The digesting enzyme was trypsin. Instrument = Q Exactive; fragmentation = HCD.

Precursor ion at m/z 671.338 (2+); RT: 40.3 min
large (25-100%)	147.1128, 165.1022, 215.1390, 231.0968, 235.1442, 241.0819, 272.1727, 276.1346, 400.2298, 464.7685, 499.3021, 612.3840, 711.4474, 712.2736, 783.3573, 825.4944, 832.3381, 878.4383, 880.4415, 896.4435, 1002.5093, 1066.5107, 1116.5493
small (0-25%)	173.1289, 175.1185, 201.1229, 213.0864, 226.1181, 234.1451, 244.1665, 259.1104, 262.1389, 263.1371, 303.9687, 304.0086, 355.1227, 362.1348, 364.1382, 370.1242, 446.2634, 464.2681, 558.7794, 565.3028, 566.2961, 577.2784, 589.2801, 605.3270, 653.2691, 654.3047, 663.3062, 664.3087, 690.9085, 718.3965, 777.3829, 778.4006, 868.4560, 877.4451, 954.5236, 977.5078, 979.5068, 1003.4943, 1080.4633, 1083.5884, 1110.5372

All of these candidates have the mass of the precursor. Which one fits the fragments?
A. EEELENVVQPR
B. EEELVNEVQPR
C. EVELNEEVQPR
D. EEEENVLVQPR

D, peptide EEEENVLVQPR. The b and y ions that match come to 6 for A, 6 for B, 4 for C and 9 for D.

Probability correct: 99%
Matched peaks:
* 612.3840 = y5
* 231.0968 = a2
* 400.2298 = y3
* 241.0819 = b2-H2O
* 499.3021 = y4
* 272.1727 = y2
* 825.4944 = y7
* 711.4474 = y6
* 712.2736 = b6-H2O
* 175.1185 = y1
* 1083.5884 = y9
* 954.5236 = y8
* 370.1242 = b3-H2O